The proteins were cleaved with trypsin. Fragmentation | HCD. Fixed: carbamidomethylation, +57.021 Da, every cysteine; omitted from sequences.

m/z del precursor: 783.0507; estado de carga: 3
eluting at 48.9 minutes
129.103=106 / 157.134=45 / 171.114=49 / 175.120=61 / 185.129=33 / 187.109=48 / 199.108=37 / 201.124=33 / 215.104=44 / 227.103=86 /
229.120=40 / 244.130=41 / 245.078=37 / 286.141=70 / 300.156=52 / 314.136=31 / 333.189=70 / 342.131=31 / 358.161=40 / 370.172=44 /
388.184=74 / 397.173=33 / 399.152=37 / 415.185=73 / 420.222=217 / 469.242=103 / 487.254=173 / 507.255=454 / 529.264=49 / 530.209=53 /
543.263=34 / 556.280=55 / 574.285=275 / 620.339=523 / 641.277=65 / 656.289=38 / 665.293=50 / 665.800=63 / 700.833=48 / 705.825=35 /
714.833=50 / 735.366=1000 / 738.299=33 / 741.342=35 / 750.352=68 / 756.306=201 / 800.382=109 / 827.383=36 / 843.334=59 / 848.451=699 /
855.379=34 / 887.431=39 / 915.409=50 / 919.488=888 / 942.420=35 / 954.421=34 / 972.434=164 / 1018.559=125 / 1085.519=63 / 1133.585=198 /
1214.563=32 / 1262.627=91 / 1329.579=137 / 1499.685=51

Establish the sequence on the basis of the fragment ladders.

Precursor record: m/z 783.0507 | charge 3+ | neutral mass 2346.130 Da.

The y ladder begins at 19.018 (water plus a proton) and is read from the C-terminus:
y1 175.120: +156.102 = R
y3 333.189: +158.069 = a gap that may be A + S, or G + T (this step gives no order)
y4 420.222: +87.033 = S
y5 507.255: +87.033 = S
y6 620.339: +113.084 = L/I
y7 735.366: +115.027 = D
y8 848.451: +113.085 = L/I
y9 919.488: +71.037 = A
y10 1018.559: +99.071 = V
y11 1133.585: +115.026 = D
y12 1262.627: +129.042 = E
The last y ion falls 1084.51 short of MH+, which corresponds to an open gap

The b series is read from the N-terminus and starts from a proton (1.007):
b ion 388.184: +387.177 = an open gap
b ion 487.254: +99.070 = V
b ion 574.285: +87.031 = S
b ion 800.382: +226.097 = a gap that may be E + P (this step gives no order)
b ion 915.409: +115.027 = perhaps D
b ion 972.434: +57.025 = G
b ion 1085.519: +113.085 = L/I
b ion 1214.563: +129.044 = E
b ion 1329.579: +115.016 = D
b ion 1499.685: +170.106 = a gap that may be A + V, or G + L/I (this step gives no order)

Putting the steps together: [gap 387.177]VS[gap 226.097][gap 115.027]GLEDVALDLSS[gap 158.069]R. This is not a full sequence. L = Leu or Ile.

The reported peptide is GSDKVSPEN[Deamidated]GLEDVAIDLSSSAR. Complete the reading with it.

387.177 = GSDK (calculated 387.175)
226.097 = PE (calculated 226.095)
115.027 = N[Deamidated] (calculated 115.027)
158.069 = SA (calculated 158.069)
The peptide's calculated mass is 2346.119 Da.

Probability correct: 99%
Peaks accounted for: 175.120 = y1, 333.189 = y3, 420.222 = y4, 507.255 = y5, 620.339 = y6, 735.366 = y7, 848.451 = y8, 919.488 = y9, 1018.559 = y10, 1133.585 = y11, 1262.627 = y12, 887.431 = y17++, 388.184 = b4, 487.254 = b5, 244.130 = b5++, 574.285 = b6, 800.382 = b8, 915.409 = b9, 972.434 = b10, 1085.519 = b11, 543.263 = b11++, 1214.563 = b12, 1329.579 = b13, 665.293 = b13++, 714.833 = b14++, 1499.685 = b15, 750.352 = b15++, 370.172 = b4-H2O, 469.242 = b5-H2O, 556.280 = b6-H2O, 954.421 = b10-H2O, 656.289 = b13-H2O++, 705.825 = b14-H2O++, 741.342 = b15-H2O++, 157.134 = int AI-CO, 171.114 = int GL, 185.129 = int AI, 187.109 = int VS, 199.108 = int PE-CO, 201.124 = int LS, 215.104 = int DV, 227.103 = int PE, 229.120 = int ID, 245.078 = int EN[Deamidated], 286.141 = int N[Deamidated]GL, 300.156 = int GLE, 314.136 = int SPE, 342.131 = int PEN[Deamidated], 358.161 = int LED, 399.152 = int PEN[Deamidated]G, 415.185 = int EN[Deamidated]GL, 641.277 = int PEN[Deamidated]GLE, 665.800 = b13++ isotope